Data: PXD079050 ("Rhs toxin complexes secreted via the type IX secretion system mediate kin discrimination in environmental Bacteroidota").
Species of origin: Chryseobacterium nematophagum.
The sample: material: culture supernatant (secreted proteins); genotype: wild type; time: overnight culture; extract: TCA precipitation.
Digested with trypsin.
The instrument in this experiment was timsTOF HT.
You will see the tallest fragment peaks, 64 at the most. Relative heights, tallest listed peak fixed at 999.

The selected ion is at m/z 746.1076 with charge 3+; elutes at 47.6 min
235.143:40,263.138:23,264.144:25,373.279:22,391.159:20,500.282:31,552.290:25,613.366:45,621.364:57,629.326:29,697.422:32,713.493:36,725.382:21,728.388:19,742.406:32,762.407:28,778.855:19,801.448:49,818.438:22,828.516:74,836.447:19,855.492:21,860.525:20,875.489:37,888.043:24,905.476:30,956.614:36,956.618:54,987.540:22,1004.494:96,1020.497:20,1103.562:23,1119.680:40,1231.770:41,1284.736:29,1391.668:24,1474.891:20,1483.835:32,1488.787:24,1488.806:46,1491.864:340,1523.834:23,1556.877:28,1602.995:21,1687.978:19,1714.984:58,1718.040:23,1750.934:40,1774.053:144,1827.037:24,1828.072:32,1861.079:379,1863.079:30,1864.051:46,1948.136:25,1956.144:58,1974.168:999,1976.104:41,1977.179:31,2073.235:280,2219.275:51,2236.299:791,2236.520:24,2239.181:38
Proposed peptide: YVISGNKLELYKDNLLLLK
Estimated confidence: confident, 99%
Modifications: none
Molecular formula: C105H174N24O29
Monoisotopic mass: 2235.2879 Da
Error: +5.9 ppm
Share of listed intensity explained: 65%
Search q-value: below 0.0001
Measured neutral mass: 2235.301 Da
Residues the ladder does not order: G5-N6, E9-L10, N14-L15, L17-K19
Fragment matches:
| m/z | ion |
|---|---|
| 235.143 | a2 |
| 263.138 | b2 |
| 373.279 | y3 |
| 713.493 | y6 |
| 762.407 | b7 |
| 828.516 | y7 |
| 875.489 | b8 |
| 956.614 | y8 |
| 1119.680 | y9 |
| 1474.891 | y12 |
| 1523.834 | b13 |
| 1602.995 | y13 |
| 1750.934 | b15 |
| 1774.053 | y15 |
| 1861.079 | y16 |
| 1864.051 | b16 |
| 1956.144 | y17-H2O |
| 1974.168 | y17 |
| 2073.235 | y18 |
| 2236.299 | precursor |